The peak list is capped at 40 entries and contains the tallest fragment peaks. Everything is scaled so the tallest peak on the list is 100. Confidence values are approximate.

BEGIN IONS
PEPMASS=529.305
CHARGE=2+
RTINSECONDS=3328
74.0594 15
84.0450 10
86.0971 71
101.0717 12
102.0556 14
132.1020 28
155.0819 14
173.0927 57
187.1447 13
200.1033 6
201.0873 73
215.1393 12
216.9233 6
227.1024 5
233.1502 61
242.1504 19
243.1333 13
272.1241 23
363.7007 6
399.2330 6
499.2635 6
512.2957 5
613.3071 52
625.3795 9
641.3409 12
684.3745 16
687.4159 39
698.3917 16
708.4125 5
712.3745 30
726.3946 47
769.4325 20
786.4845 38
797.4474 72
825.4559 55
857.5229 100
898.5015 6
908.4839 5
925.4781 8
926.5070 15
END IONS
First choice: AEAVNRAITI (very strong)
Modifications: none; Calculated monoisotopic mass: 1056.5928 Da; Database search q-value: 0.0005; Observed mass: 1056.595 Da; Order not fixed by the main ion series: A1-E2, N5-R6
Labelled peaks:
y1: 132.1020
y2: 233.1502
y6: 687.4159
y7: 786.4845
y8: 857.5229
b2: 201.0873
b3: 272.1241
b6: 641.3409
b7: 712.3745
b8: 825.4559
b9: 926.5070
y2-H2O: 215.1393
a2: 173.0927
imm. T: 74.0594
imm. E-H2O: 84.0450
imm. L/I: 86.0971
imm. E: 102.0556

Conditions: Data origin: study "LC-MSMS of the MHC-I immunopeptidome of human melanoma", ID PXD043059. The sample is from Homo sapiens. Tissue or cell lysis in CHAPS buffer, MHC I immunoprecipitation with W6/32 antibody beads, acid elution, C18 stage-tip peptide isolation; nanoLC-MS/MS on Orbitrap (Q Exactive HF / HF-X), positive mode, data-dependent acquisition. Experimental condition: extract: MHC class I immunoprecipitated peptides. Note that the peptides were measured with no protease digestion.